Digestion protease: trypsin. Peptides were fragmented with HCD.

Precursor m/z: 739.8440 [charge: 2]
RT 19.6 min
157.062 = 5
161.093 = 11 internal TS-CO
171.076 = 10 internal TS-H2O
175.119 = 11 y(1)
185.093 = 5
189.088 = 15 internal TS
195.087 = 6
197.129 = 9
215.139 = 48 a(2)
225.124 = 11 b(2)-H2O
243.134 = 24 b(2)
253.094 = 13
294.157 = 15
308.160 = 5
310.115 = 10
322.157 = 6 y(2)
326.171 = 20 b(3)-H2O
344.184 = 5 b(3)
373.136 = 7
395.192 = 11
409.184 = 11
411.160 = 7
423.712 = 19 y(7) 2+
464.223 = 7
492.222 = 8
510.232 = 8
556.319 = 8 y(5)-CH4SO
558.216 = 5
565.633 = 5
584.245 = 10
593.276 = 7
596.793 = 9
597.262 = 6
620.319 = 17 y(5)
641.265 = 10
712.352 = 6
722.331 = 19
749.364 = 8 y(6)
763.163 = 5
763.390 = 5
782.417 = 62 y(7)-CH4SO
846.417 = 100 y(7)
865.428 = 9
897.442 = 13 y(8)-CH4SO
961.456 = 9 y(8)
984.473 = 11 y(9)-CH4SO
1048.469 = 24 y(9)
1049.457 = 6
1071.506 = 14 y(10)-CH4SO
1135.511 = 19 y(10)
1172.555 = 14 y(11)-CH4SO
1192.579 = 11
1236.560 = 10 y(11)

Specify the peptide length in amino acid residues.
Its length is 13 residues.

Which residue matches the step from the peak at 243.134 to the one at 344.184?
Gap of 101.050 observed, consistent with residue mass 101.048 for threonine (T).

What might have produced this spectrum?
1. ELTSSDPEGQIM(ox)R: near certain

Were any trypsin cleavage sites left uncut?
No site was missed.

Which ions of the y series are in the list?
y1, y2, y5, y6, y7, y8, y9, y10 and y11.

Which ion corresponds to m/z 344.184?
The m/z 344.184 peak is b(3), meaning the first 3 residues (ELT), charge 1+.